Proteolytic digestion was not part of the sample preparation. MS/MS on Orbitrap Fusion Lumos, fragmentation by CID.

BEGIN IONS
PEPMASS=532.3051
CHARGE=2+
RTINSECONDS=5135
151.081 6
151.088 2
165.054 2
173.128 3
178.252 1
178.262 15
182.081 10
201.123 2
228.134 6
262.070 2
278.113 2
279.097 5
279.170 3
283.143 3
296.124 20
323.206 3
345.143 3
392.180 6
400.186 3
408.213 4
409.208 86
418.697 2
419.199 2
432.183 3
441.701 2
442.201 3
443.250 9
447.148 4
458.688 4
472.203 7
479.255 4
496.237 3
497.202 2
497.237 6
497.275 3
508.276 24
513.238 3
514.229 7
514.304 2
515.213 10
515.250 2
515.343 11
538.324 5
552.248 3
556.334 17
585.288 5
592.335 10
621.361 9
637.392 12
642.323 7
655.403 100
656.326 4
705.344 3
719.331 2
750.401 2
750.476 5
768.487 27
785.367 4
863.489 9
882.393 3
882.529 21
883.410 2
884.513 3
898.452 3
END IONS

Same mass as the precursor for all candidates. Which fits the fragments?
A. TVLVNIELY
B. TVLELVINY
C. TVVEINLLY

B, sequence TVLELVINY. Matching the b and y ions to the spectrum gives 5 for A, 13 for B and 4 for C.

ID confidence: 0.99
Fragment ions: 182.081 y1 | 296.124 y2 | 409.208 y3 | 508.276 y4 | 621.361 y5 | 750.401 y6 | 863.489 y7 | 201.123 b2 | 443.250 b4 | 556.334 b5 | 655.403 b6 | 768.487 b7 | 882.529 b8 | 278.113 y2-H2O | 279.097 y2-NH3 | 392.180 y3-NH3 | 538.324 b5-H2O | 637.392 b6-H2O | 750.476 b7-H2O | 173.128 a2 | 228.134 int(IN)